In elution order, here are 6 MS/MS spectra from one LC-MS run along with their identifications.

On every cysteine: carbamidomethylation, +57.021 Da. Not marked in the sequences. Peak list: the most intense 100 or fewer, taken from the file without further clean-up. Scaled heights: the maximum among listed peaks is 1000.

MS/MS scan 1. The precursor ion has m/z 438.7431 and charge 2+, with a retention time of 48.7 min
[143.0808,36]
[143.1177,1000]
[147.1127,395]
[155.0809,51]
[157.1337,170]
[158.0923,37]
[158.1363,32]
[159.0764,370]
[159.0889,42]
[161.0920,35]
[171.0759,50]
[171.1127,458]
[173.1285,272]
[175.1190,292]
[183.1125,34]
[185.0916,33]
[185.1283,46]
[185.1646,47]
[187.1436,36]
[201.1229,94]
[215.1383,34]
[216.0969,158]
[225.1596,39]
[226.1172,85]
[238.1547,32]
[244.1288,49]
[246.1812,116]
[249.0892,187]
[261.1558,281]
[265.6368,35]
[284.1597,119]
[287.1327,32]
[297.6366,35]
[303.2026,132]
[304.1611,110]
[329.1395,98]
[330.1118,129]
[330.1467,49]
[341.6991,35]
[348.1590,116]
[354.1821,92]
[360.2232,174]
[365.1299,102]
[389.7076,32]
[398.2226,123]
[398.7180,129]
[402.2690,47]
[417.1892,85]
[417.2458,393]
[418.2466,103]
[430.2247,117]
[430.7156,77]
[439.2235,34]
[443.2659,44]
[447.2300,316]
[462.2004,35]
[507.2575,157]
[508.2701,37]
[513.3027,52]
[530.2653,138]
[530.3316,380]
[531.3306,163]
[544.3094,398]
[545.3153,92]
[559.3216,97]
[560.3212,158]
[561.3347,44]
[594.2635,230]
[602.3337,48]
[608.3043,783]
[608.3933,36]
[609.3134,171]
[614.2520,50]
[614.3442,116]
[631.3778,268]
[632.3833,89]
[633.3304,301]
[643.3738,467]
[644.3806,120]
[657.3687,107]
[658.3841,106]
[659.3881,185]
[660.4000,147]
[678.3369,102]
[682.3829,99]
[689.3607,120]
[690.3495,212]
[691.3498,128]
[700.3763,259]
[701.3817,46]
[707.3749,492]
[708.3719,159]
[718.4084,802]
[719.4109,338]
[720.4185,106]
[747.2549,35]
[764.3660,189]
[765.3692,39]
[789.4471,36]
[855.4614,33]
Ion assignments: 175.12 (y1); 304.16 (y2); 417.25 (y3); 530.33 (y4); 631.38 (y5); 718.41 (y6); 789.45 (y7); 159.08 (b2); 158.09 (y1-NH3); 287.13 (y2-NH3); 513.30 (y4-NH3); 418.25 (y3 iso1); 531.33 (y4 iso1); 632.38 (y5 iso1); 719.41 (y6 iso1); 720.42 (y6 iso2)
Candidates:
  SASTIIER 0.99
Matched intensity: 23%
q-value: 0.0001
Stretches of unproven order: none
Looks chimeric with: GLVTM(+15.99)VNK (2+, m/z 439.24): 147.11 (y1); 171.11 (b2); 261.16 (y2); 360.22 (y3); 507.26 (y4); 608.30 (y5); 707.37 (y6)

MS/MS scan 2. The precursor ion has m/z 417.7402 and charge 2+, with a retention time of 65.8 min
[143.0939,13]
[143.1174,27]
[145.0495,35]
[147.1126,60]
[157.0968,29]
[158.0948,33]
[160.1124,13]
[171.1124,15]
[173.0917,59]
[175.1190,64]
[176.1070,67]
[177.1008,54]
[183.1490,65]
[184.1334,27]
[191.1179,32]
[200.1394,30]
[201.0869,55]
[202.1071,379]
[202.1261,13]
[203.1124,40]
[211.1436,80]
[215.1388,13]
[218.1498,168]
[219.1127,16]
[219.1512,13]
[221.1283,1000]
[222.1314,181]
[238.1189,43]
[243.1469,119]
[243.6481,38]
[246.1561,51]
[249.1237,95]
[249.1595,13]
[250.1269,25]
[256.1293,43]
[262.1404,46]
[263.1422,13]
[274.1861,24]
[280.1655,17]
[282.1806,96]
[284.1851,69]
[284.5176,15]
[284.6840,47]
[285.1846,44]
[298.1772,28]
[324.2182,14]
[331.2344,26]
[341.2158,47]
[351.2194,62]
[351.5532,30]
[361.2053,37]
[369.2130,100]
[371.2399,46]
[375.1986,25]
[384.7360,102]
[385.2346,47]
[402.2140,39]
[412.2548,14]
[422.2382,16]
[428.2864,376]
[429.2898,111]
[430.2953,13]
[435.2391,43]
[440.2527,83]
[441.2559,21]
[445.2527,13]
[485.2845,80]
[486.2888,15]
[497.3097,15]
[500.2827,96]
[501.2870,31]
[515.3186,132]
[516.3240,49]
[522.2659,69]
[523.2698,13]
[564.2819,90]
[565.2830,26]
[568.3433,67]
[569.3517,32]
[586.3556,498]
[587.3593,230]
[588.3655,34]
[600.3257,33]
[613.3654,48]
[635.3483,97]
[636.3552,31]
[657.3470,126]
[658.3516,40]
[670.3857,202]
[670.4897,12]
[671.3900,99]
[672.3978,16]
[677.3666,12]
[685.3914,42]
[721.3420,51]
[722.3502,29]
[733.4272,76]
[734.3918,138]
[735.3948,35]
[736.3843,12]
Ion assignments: 147.11 (y1); 218.15 (y2); 331.23 (y3); 428.29 (y4); 515.32 (y5); 586.36 (y6); 733.43 (y7); 249.12 (b2); 200.14 (y2-H2O); 497.31 (y5-H2O); 249.16 (y5-H2O^2+); 568.34 (y6-H2O); 221.13 (a2); 183.15 (internal PL-CO); 191.12 (internal FA-CO); 211.14 (internal PL); 219.11 (internal FA); 238.12 (internal ASP-H2O); 256.13 (internal ASP); 280.17 (internal SPL-H2O); 282.18 (internal PLA); 298.18 (internal SPL); 369.21 (internal ASPL); 219.15 (y2 iso1); 222.13 (a2 iso1); 250.13 (b2 iso1); 429.29 (y4 iso1); 430.30 (y4 iso2); 516.32 (y5 iso1); 569.35 (y6-H2O iso1); 587.36 (y6 iso1); 588.37 (y6 iso2)
Candidates:
  TFASPLAK 0.99
Matched intensity: 52%
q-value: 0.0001
Stretches of unproven order: none

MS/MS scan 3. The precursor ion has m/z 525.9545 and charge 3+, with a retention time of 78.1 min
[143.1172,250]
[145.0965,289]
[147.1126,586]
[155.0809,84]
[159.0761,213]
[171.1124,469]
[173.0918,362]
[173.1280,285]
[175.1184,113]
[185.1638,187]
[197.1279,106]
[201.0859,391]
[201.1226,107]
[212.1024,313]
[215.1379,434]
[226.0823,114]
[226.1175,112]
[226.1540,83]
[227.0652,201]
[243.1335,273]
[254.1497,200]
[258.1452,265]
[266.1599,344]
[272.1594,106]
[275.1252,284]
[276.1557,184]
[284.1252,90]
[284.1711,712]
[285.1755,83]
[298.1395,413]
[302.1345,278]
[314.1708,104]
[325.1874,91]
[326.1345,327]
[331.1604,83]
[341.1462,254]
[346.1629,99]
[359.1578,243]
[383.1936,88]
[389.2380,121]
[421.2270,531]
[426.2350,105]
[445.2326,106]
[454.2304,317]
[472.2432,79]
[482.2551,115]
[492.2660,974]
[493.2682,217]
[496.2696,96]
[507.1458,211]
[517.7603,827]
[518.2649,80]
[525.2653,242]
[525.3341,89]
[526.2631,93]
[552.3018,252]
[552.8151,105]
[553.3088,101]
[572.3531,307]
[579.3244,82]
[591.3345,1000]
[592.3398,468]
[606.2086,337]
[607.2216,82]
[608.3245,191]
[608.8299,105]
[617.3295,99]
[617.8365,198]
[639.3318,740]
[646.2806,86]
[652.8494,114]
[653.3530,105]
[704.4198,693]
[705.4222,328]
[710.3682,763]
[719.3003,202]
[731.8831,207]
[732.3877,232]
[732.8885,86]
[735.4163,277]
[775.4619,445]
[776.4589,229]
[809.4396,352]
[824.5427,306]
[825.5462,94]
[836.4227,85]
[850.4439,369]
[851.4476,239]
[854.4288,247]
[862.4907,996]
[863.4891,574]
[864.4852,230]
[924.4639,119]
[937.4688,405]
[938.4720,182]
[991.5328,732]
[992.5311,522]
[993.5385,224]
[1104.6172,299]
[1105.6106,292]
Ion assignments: 147.11 (y1); 284.17 (y2); 421.23 (y3); 492.27 (y4); 591.33 (y5); 704.42 (y6); 775.46 (y7); 862.49 (y8); 991.53 (y9); 496.27 (y9^2+); 1104.62 (y10); 552.82 (y10^2+); 617.33 (y11^2+); 652.85 (y12^2+); 731.88 (y14^2+); 171.11 (b2); 272.16 (b3); 472.24 (b5); 266.16 (y2-H2O); 608.32 (y11-H2O^2+); 254.15 (b3-H2O); 325.19 (b4-H2O); 454.23 (b5-H2O); 854.43 (b9-H2O); 143.12 (a2); 145.10 (internal TA-CO); 155.08 (internal TA-H2O); 159.08 (internal GT); 173.09 (internal TA); 201.09 (internal AE); 215.14 (internal EI-CO); 243.13 (internal EI); 275.13 (internal HH); 284.13 (internal TAE-H2O); 302.13 (internal TAE); 314.17 (internal AEI); 346.16 (internal AHH); 359.16 (internal GTAE); 445.23 (internal VAHH); 285.18 (y2 iso1); 493.27 (y4 iso1); 592.34 (y5 iso1); 608.83 (y11-H2O^2+ iso1); 653.35 (y12^2+ iso1); 705.42 (y6 iso1); 732.39 (y14^2+ iso1); 732.89 (y14^2+ iso2); 776.46 (y7 iso1); 863.49 (y8 iso1); 864.49 (y8 iso2); 992.53 (y9 iso1); 993.54 (y9 iso2)
Candidates:
  LGTAEIESALVAHHK 0.99
Matched intensity: 60%
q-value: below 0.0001
Stretches of unproven order: none

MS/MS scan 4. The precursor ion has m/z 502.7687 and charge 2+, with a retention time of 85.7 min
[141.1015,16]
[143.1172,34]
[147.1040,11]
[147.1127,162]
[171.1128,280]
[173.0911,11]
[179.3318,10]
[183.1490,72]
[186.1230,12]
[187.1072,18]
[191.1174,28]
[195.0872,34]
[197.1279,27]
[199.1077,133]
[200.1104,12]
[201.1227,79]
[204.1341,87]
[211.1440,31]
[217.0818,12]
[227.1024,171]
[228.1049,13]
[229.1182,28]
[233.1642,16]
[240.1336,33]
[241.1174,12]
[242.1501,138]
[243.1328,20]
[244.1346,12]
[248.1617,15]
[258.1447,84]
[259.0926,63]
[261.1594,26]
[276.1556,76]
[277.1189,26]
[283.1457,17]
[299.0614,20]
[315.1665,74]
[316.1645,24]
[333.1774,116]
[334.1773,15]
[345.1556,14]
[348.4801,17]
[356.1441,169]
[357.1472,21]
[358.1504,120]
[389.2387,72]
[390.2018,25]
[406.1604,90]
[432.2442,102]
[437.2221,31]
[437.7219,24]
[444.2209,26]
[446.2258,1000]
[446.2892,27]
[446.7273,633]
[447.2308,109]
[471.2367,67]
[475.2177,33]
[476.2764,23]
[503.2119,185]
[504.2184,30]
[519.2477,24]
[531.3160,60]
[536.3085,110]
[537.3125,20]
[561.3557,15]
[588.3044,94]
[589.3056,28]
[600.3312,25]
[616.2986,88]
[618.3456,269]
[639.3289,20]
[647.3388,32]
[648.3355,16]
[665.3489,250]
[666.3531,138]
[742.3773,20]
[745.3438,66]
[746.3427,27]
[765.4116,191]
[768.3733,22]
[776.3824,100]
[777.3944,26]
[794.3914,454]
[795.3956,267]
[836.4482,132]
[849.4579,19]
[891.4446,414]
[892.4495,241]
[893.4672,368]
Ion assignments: 147.11 (y1); 276.16 (y2); 389.24 (y3); 536.31 (y4); 665.35 (y5); 333.18 (y5^2+); 794.39 (y6); 891.44 (y7); 446.23 (y7^2+); 211.14 (b2); 616.30 (b5); 258.14 (y2-H2O); 647.34 (y5-H2O); 776.38 (y6-H2O); 437.22 (y7-H2O^2+); 183.15 (a2); 588.30 (a5); 199.11 (internal PE-CO); 227.10 (internal PE); 233.16 (internal FL-CO); 243.13 (internal LE); 259.09 (internal EE); 261.16 (internal FL); 277.12 (internal EF); 356.14 (internal PEE); 390.20 (internal EFL); 406.16 (internal EEF); 503.21 (internal PEEF); 519.25 (internal EEFL); 745.34 (internal PEEFLE); 200.11 (internal PE-CO iso1); 228.10 (internal PE iso1); 357.15 (internal PEE iso1); 437.72 (y7-H2O^2+ iso1); 446.73 (y7^2+ iso1); 447.23 (y7^2+ iso2); 504.22 (internal PEEF iso1); 537.31 (y4 iso1); 589.31 (a5 iso1); 666.35 (y5 iso1); 746.34 (internal PEEFLE iso1); 795.40 (y6 iso1); 892.45 (y7 iso1)
Candidates:
  LPEEFLEK 0.99
Matched intensity: 68%
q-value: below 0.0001
Stretches of unproven order: none

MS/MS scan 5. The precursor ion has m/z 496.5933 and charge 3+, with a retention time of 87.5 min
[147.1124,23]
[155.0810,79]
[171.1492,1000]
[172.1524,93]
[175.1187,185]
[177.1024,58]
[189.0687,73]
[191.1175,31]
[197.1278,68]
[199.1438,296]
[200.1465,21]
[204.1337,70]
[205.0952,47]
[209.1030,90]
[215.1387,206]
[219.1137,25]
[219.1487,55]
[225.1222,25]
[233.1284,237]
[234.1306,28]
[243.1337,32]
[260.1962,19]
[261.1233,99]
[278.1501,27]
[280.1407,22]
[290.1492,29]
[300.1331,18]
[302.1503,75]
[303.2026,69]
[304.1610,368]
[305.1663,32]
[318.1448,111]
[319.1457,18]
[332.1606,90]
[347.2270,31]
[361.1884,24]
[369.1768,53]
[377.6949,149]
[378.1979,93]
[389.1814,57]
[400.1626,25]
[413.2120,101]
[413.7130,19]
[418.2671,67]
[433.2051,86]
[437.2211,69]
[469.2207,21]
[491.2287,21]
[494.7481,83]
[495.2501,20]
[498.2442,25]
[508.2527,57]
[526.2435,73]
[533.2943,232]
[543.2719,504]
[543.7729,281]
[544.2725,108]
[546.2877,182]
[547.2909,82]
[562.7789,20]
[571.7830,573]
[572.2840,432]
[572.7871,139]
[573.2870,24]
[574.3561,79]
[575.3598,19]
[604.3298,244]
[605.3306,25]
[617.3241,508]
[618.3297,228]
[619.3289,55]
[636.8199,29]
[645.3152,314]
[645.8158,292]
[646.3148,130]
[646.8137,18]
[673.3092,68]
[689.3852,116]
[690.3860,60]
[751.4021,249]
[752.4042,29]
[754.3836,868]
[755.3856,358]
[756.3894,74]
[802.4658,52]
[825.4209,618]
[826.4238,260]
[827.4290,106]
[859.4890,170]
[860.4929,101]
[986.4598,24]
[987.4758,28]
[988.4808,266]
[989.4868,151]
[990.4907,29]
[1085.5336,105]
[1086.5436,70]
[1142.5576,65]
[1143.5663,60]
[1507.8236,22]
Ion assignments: 175.12 (y1); 304.16 (y2); 433.21 (y3); 546.29 (y4); 617.32 (y5); 754.38 (y6); 377.69 (y6^2+); 825.42 (y7); 413.21 (y7^2+); 988.48 (y8); 494.75 (y8^2+); 1085.53 (y9); 543.27 (y9^2+); 1142.56 (y10); 571.78 (y10^2+); 645.32 (y11^2+); 199.14 (b2); 562.78 (y10-H2O^2+); 171.15 (a2); 155.08 (internal GP); 177.10 (internal FG-CO); 205.10 (internal FG); 209.10 (internal AH); 233.13 (internal PY-CO); 261.12 (internal PY); 280.14 (internal AHA); 302.15 (internal FGP); 318.14 (internal GPY); 332.16 (internal PYA); 389.18 (internal GPYA); 469.22 (internal PYAH); 172.15 (a2 iso1); 200.15 (b2 iso1); 234.13 (internal PY-CO iso1); 305.17 (y2 iso1); 319.15 (internal GPY iso1); 378.20 (y6^2+ iso1); 413.71 (y7^2+ iso1); 495.25 (y8^2+ iso1); 543.77 (y9^2+ iso1); 544.27 (y9^2+ iso2); 547.29 (y4 iso1); 572.28 (y10^2+ iso1); 572.79 (y10^2+ iso2); 573.29 (y10^2+ iso3); 618.33 (y5 iso1); 619.33 (y5 iso2); 645.82 (y11^2+ iso1); 646.31 (y11^2+ iso2); 646.81 (y11^2+ iso3); 755.39 (y6 iso1); 756.39 (y6 iso2); 826.42 (y7 iso1); 827.43 (y7 iso2); 989.49 (y8 iso1); 990.49 (y8 iso2); 1086.54 (y9 iso1); 1143.57 (y10 iso1)
Candidates:
  VVFGPYAHALEER 0.99
Matched intensity: 79%
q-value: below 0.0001
Stretches of unproven order: none
Looks chimeric with: ELFADASIK (2+, m/z 497.27): 147.11 (y1); 243.13 (b2); 260.20 (y2); 347.23 (y3); 418.27 (y4); 533.29 (y5); 604.33 (y6); 751.40 (y7)

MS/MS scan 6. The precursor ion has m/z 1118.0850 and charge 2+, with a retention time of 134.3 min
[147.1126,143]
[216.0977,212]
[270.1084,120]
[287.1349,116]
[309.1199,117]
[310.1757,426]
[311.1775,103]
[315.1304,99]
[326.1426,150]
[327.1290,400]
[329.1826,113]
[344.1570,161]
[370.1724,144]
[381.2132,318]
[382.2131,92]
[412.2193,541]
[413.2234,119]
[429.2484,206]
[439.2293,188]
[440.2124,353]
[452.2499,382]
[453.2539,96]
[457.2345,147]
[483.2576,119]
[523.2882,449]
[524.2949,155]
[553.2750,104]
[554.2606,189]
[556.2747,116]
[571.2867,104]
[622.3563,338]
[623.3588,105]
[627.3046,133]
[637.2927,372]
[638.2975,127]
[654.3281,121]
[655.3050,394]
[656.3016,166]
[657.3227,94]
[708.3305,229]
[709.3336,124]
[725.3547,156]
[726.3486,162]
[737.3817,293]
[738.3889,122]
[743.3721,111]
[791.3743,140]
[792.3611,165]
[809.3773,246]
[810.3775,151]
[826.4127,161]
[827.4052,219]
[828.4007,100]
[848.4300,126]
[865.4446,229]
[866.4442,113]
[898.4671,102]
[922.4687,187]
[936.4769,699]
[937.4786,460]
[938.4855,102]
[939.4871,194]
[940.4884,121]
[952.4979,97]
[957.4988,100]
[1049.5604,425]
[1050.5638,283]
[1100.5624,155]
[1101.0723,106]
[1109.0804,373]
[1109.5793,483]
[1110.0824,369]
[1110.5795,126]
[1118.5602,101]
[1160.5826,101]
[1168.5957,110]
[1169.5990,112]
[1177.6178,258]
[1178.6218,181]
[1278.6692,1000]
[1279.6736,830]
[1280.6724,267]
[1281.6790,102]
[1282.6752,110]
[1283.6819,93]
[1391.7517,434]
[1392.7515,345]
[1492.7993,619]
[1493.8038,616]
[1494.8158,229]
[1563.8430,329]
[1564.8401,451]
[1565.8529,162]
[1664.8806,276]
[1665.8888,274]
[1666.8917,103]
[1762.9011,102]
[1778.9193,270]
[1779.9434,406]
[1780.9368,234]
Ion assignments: 147.11 (y1); 310.18 (y2); 381.21 (y3); 452.25 (y4); 523.29 (y5); 622.36 (y6); 737.38 (y7); 865.44 (y8); 936.48 (y9); 1049.56 (y10); 1177.62 (y11); 1278.67 (y12); 1391.75 (y13); 1492.80 (y14); 1563.84 (y15); 1664.88 (y16); 1778.92 (y17); 287.13 (b3); 344.16 (b4); 571.29 (b6); 743.37 (b8); 957.50 (b10); 270.11 (b3-NH3); 326.14 (b4-H2O); 327.13 (b4-NH3); 439.23 (b5-H2O); 440.21 (b5-NH3); 553.28 (b6-H2O); 554.26 (b6-NH3); 655.31 (b7-NH3); 725.35 (b8-H2O); 826.41 (b9-H2O); 939.49 (b10-H2O); 1168.60 (b12-H2O); 1109.08 (parent-H2O^2+); 216.10 (internal NT); 315.13 (internal AQD); 329.18 (internal INT); 311.18 (y2 iso1); 382.21 (y3 iso1); 453.25 (y4 iso1); 524.29 (y5 iso1); 623.36 (y6 iso1); 738.39 (y7 iso1); 866.44 (y8 iso1); 937.48 (y9 iso1); 938.49 (y9 iso2); 940.49 (b10-H2O iso1); 1050.56 (y10 iso1); 1109.58 (parent-H2O^2+ iso1); 1110.08 (parent-H2O^2+ iso2); 1110.58 (parent-H2O^2+ iso3); 1169.60 (b12-H2O iso1); 1178.62 (y11 iso1); 1279.67 (y12 iso1); 1280.67 (y12 iso2); 1281.68 (y12 iso3); 1392.75 (y13 iso1); 1493.80 (y14 iso1); 1494.82 (y14 iso2); 1564.84 (y15 iso1); 1565.85 (y15 iso2); 1665.89 (y16 iso1); 1666.89 (y16 iso2)
Candidates:
  QGTGINTATITQIAQDVAAAYK 0.99
Matched intensity: 74%
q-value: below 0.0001
Stretches of unproven order: Q1-T3

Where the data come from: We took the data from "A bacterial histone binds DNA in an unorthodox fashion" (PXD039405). Recorded for this sample: organism: Bdellovibrio bacteriovorus; material: cells; extract: whole cell extract; method: Q Exactive, HCD, 120 min gradient. The digestion used trypsin. Fragmentation used: HCD.